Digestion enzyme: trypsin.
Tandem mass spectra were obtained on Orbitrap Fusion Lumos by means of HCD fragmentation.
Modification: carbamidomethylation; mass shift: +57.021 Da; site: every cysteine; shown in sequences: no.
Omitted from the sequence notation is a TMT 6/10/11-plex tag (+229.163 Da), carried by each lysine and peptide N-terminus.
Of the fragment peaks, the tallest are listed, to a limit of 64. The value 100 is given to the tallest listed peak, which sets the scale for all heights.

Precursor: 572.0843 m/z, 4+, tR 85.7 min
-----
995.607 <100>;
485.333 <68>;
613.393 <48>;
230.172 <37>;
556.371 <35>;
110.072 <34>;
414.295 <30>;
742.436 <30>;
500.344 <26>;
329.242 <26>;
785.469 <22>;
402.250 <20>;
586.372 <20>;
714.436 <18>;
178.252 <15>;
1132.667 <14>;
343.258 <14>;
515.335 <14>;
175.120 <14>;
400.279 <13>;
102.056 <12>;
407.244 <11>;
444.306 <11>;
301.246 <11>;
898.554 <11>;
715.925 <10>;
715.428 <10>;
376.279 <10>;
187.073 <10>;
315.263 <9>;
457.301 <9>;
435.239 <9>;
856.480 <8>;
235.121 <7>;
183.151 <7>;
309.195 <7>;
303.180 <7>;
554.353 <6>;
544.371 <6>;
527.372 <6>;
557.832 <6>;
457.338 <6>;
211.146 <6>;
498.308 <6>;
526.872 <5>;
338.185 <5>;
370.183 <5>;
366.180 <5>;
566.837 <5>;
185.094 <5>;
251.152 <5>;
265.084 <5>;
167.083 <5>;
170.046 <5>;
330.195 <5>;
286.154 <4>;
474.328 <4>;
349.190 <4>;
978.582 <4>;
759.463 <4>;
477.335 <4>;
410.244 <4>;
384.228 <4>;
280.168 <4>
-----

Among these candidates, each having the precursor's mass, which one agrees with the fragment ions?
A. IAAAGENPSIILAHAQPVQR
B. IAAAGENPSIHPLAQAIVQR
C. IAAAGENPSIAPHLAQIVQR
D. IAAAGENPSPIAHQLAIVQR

B: IAAAGENPSIHPLAQAIVQR. Matching b and y ions: 13 for A, 20 for B, 15 for C and 13 for D.

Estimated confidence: confident, 99%
Marked peaks:
- 102.06: Imm-E
- 110.07: Imm-H
- 167.08: internal PS-H2O
- 175.12: y1
- 183.15: internal PL-CO
- 185.09: internal PS
- 187.07: internal GE
- 211.15: internal PL
- 230.17: cleaved tag
- 235.12: internal HP
- 251.15: internal IH
- 286.15: y2-NH3
- 303.18: y2
- 315.26: a1
- 338.19: internal SIH
- 343.26: b1
- 384.23: internal LAQA
- 402.25: y3
- 410.24: internal PLAQ
- 414.30: b2
- 435.24: internal PSIH
- 457.34: a3
- 485.33: b3
- 498.31: y9(2+)
- 515.34: y4
- 556.37: b4
- 566.84: y10(2+)
- 586.37: y5
- 613.39: b5
- 714.44: y6
- 715.43: y13(2+)
- 715.93: y13(2+) 13C
- 742.44: b6
- 785.47: y7
- 856.48: b7
- 898.55: y8
- 978.58: y9-NH3
- 995.61: y9
- 1132.67: y10